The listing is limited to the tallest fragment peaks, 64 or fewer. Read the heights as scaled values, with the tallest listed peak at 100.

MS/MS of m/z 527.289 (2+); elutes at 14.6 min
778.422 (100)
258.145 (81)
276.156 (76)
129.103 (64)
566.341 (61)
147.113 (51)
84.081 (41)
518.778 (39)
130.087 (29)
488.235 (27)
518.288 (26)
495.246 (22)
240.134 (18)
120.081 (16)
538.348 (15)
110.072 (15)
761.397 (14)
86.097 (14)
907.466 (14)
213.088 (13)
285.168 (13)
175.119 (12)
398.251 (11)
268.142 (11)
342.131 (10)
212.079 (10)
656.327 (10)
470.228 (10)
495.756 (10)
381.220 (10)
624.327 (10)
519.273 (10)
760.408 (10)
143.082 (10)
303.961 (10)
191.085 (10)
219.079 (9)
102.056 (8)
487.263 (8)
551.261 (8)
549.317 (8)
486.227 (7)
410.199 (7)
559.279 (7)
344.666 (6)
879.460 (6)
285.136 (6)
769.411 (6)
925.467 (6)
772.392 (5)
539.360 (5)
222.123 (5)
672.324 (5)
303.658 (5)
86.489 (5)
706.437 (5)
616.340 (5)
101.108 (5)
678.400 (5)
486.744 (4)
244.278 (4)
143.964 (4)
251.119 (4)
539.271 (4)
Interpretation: QRLPAPDEK
Confidence: firm, 99%
Could also be: none found
Molecular formula: C45H76N14O15; Share of listed intensity explained: 72%; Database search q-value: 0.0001; Neutral mass: 1052.563 Da
Fragment assignments: [(84.081, "Imm-K-17"), (86.097, "Imm-L/I"), (101.108, "Imm-K"), (102.056, "Imm-E"), (129.103, "y1-18"), (130.087, "y1-17"), (147.113, "y1"), (213.088, "internal-PD"), (258.145, "y2-18"), (268.142, "b2-17"), (276.156, "y2"), (285.168, "b2"), (342.131, "internal-PDE"), (398.251, "b3"), (470.228, "y4-18"), (488.235, "y4"), (518.288, "prec-18(2+)"), (518.778, "prec-17(2+)"), (538.348, "a5"), (549.317, "b5-17"), (566.341, "b5"), (656.327, "y6"), (760.408, "b7-18"), (761.397, "b7-17"), (769.411, "y7"), (778.422, "b7"), (907.466, "b8")]

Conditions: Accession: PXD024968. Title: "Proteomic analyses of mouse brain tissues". Sample source (organism): Mus musculus. The digestion used trypsin. Acquisition: HCD on Q Exactive HF.